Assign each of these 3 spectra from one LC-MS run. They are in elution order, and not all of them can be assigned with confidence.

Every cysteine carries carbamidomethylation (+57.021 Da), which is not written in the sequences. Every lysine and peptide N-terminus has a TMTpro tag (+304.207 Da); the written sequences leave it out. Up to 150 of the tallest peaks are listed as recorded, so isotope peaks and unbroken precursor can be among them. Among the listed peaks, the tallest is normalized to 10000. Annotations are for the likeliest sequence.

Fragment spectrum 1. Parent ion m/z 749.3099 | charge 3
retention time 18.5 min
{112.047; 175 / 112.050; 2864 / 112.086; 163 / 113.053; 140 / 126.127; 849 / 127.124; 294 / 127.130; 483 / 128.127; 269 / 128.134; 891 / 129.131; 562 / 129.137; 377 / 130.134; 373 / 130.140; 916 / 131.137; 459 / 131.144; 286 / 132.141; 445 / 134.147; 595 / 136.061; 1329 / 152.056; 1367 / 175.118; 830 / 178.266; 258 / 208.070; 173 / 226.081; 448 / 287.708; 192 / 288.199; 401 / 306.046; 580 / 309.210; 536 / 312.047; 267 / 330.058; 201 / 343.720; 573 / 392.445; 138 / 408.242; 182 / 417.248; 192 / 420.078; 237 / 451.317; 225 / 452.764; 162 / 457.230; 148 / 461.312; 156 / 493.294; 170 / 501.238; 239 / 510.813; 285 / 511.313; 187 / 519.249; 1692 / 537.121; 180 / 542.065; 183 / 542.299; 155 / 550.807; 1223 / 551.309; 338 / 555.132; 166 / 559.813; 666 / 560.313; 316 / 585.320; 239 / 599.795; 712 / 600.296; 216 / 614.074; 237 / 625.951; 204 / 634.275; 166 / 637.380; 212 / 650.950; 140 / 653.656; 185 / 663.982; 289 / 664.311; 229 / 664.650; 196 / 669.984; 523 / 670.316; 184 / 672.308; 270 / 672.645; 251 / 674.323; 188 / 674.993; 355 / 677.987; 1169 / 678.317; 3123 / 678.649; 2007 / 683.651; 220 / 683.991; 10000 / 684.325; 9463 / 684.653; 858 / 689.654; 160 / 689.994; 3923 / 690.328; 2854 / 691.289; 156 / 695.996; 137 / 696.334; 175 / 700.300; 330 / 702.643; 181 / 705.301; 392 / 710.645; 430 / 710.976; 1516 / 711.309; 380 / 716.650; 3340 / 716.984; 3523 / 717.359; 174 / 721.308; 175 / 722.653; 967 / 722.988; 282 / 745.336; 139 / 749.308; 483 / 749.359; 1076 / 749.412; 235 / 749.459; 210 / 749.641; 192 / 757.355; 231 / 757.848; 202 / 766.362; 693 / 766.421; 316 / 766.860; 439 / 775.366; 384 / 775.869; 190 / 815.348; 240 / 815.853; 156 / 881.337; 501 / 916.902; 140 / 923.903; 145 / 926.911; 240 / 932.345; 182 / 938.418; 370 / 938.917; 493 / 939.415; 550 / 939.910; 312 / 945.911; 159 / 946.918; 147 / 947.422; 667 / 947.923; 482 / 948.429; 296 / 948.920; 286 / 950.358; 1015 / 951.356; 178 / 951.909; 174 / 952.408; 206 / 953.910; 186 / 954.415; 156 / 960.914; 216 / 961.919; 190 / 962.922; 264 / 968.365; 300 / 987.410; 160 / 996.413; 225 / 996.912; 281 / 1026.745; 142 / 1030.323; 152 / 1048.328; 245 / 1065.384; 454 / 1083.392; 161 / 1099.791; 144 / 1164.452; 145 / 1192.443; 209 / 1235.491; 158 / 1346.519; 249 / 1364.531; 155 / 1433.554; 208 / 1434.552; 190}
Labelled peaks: 175.118 y1 +R | 519.249 y4 +SQE | 634.275 y5 +D | 721.308 y6 +S | 881.337 y7 +C | 1048.328 y8 +S[Phospho] | 461.312 b1 +R | 309.210 b2^2+ +R | 457.230 b4^2+ +S[Phospho]E | 599.795 b7^2+ +AVD | 501.238 y4-18 | 950.358 y8-98 | 1030.323 y8-18 | 1065.384 y9-98 | 1164.452 y10-98 | 1235.491 y11-98 | 1364.531 y12-98 | 343.720 b3-98^2+ | 408.242 b4-98^2+ | 493.294 b6-98^2+ | 550.807 b7-98^2+ | 815.348 b11-98^2+ | 987.410 b14-98^2+ | 716.650 prec-98^3+ | 749.308 prec^3+ | 112.086 Imm-R-17 | 126.127 tag reporter | 127.124 tag reporter | 127.130 tag reporter | 128.127 tag reporter | 128.134 tag reporter | 129.131 tag reporter | 129.137 tag reporter | 130.134 tag reporter | 130.140 tag reporter | 131.137 tag reporter | 131.144 tag reporter | 132.141 tag reporter | 134.147 tag reporter | 551.309 b7-98^2+ iso1 | 600.296 b7^2+ iso1 | 716.984 prec-98^3+ iso1 | 815.853 b11-98^2+ iso1 | 951.356 y8-98 iso1
Assignment: RRS[Phospho]EAVDS[Phospho]CSDSQER
Confidence in the match: 0.98
Close rivals: -

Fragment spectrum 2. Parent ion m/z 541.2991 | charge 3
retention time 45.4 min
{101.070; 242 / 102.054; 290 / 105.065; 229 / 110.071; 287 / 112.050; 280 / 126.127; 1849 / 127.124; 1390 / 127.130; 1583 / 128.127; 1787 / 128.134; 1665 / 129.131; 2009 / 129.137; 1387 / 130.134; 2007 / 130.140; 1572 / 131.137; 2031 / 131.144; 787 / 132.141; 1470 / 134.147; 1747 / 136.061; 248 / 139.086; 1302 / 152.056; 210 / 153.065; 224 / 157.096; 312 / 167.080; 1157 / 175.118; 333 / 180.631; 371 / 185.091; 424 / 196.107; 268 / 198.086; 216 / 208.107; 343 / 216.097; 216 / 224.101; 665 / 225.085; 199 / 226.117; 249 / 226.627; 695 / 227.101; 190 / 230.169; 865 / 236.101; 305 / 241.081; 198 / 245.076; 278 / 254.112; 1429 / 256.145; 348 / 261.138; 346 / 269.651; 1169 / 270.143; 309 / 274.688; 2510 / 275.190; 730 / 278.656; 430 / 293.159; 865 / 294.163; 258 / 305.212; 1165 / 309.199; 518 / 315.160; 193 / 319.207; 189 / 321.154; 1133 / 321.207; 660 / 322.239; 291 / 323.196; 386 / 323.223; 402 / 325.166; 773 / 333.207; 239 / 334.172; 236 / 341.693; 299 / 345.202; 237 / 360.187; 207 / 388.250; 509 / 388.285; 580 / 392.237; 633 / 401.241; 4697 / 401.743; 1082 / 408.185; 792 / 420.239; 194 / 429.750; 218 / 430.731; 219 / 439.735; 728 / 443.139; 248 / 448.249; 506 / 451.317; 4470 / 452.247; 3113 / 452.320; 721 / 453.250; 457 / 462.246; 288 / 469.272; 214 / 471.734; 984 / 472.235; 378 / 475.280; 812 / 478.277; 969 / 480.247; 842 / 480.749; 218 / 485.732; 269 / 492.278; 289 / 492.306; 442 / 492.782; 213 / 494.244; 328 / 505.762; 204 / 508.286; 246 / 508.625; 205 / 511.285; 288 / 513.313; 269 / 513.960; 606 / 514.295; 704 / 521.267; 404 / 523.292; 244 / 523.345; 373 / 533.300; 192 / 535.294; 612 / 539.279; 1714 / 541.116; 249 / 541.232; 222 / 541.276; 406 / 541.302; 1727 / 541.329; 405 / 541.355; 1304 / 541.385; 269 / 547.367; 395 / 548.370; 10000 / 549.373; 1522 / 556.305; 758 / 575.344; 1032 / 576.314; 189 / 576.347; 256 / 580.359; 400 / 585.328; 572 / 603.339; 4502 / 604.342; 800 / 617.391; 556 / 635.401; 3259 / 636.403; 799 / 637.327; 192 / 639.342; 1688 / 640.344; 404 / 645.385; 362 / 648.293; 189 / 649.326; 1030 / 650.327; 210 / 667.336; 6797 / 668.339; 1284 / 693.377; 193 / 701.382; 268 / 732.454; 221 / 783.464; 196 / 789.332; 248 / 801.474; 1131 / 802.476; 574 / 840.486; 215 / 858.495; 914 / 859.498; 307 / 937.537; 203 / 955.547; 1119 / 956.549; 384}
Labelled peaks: 451.317 y1 +K | 548.370 y2 +P | 274.688 y2^2+ | 635.401 y3 +S | 732.454 y4 +P | 801.474 y5 +S[Dehydrated] | 401.241 y5^2+ | 858.495 y6 +G | 429.750 y6^2+ | 955.547 y7 +P | 478.277 y7^2+ | 452.247 b1 +M[Oxidation] | 539.279 b2 +S | 667.336 b3 +Q | 617.391 y3-18 | 309.199 y3-18^2+ | 783.464 y5-18 | 392.237 y5-18^2+ | 840.486 y6-18 | 937.537 y7-18 | 469.272 y7-18^2+ | 533.300 y8-18^2+ | 475.280 b2-64 | 521.267 b2-18 | 603.339 b3-64 | 649.326 b3-18 | 511.285 a2 | 639.342 a3 | 535.294 prec-18^3+ | 139.086 internal S[Dehydrated]P-28 | 157.096 internal PS-28 | 167.080 internal S[Dehydrated]P | 185.091 internal PS | 198.086 internal SQ-18 | 216.097 internal SQ | 224.101 internal PGS[Dehydrated] | 226.117 internal QP | 236.101 internal S[Dehydrated]PS-18 | 254.112 internal S[Dehydrated]PS | 321.154 internal PGS[Dehydrated]P | 408.185 internal PGS[Dehydrated]PS | 101.070 Imm-Q | 305.212 intact tag | 126.127 tag reporter | 127.124 tag reporter | 127.130 tag reporter | 128.127 tag reporter | 128.134 tag reporter | 129.131 tag reporter | 129.137 tag reporter | 130.134 tag reporter | 130.140 tag reporter | 131.137 tag reporter | 131.144 tag reporter | 132.141 tag reporter | 134.147 tag reporter | 275.190 y2^2+ iso1 | 401.743 y5^2+ iso1 | 452.320 y1 iso1 | 453.250 b1 iso1 | 549.373 y2 iso1 | 604.342 b3-64 iso1 | 636.403 y3 iso1 | 640.344 a3 iso1 | 650.327 b3-18 iso1 | 668.339 b3 iso1 | 802.476 y5 iso1 | 859.498 y6 iso1 | 956.549 y7 iso1
Assignment: M[Oxidation]SQPGS[Dehydrated]PSPK
Confidence in the match: 0.90
Close rivals: -

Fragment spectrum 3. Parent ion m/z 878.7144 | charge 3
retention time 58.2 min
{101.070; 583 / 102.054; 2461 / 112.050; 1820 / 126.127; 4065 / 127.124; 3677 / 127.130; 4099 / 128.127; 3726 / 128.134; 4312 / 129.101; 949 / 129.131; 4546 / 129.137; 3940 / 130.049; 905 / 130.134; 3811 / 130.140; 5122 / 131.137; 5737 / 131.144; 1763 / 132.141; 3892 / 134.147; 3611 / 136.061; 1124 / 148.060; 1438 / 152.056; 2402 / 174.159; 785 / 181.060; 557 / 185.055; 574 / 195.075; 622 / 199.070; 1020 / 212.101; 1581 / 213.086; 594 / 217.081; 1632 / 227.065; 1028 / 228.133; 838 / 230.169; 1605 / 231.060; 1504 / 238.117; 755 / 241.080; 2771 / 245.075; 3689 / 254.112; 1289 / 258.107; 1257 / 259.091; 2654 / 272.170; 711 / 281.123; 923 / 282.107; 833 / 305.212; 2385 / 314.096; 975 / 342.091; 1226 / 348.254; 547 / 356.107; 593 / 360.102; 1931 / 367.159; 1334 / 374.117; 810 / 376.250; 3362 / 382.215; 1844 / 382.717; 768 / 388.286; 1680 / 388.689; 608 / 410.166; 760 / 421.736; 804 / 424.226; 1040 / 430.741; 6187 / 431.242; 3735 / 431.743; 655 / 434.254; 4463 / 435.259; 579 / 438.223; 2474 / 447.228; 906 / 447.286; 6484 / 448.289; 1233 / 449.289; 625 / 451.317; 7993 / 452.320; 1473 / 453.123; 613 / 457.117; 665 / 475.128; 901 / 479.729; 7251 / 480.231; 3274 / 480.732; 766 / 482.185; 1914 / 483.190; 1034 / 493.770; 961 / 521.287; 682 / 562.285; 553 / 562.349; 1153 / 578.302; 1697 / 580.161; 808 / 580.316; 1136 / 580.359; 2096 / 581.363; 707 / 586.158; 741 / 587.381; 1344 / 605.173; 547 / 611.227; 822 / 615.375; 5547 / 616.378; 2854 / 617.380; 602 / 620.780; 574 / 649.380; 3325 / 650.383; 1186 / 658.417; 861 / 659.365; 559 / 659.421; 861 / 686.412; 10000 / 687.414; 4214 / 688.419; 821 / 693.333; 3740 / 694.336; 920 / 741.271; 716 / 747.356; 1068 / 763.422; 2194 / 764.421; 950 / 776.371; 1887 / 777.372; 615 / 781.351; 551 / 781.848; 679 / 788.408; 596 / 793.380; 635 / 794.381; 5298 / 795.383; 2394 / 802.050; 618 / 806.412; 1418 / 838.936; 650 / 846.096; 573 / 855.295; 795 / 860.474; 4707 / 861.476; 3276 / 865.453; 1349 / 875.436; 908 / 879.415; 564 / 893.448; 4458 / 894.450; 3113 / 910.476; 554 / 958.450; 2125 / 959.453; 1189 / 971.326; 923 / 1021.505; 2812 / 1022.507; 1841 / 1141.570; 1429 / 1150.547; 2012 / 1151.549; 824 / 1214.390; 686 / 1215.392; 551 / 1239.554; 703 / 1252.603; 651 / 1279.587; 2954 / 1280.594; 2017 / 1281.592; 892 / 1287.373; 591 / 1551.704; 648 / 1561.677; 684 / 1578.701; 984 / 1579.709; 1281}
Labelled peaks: 451.317 y1 +K | 580.359 y2 +E | 747.356 y3 +S[Phospho] | 958.450 y5 +PN | 479.729 y5^2+ | 434.254 b1 +E | 521.287 b2 +S | 578.302 b3 +G | 693.333 b4 +D | 794.381 b5 +T | 893.448 b6 +V | 1021.505 b7 +Q | 1150.547 b8 +E | 1279.587 b9 +E | 562.349 y2-18 | 649.380 y3-98 | 763.422 y4-98 | 382.215 y4-98^2+ | 860.474 y5-98 | 430.741 y5-98^2+ | 776.371 b5-18 | 875.436 b6-18 | 1578.701 b12-98 | 865.453 a6 | 101.070 Imm-Q | 102.054 Imm-E | 305.212 intact tag | 126.127 tag reporter | 127.124 tag reporter | 127.130 tag reporter | 128.127 tag reporter | 128.134 tag reporter | 129.131 tag reporter | 129.137 tag reporter | 130.134 tag reporter | 130.140 tag reporter | 131.137 tag reporter | 131.144 tag reporter | 132.141 tag reporter | 134.147 tag reporter | 382.717 y4-98^2+ iso1 | 431.242 y5-98^2+ iso1 | 431.743 y5-98^2+ iso2 | 435.259 b1 iso1 | 452.320 y1 iso1 | 480.231 y5^2+ iso1 | 480.732 y5^2+ iso2 | 581.363 y2 iso1 | 650.383 y3-98 iso1 | 694.336 b4 iso1 | 764.421 y4-98 iso1 | 777.372 b5-18 iso1 | 795.383 b5 iso1 | 861.476 y5-98 iso1 | 894.450 b6 iso1 | 959.453 y5 iso1 | 1022.507 b7 iso1 | 1151.549 b8 iso1 | 1280.594 b9 iso1 | 1281.592 b9 iso2 | 1579.709 b12-98 iso1
Assignment: ESGDTVQEETS[Phospho]EPNS[Phospho]EK
Confidence in the match: 0.75
Close rivals: ESGDTVQEET[Phospho]SEPNS[Phospho]EK, 0.20

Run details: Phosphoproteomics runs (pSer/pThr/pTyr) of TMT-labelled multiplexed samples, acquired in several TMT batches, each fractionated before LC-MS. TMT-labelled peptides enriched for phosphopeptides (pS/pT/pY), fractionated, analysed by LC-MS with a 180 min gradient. Conditions of this sample: fraction: 1. Proteins were proteolysed with trypsin. Fragmentation: HCD.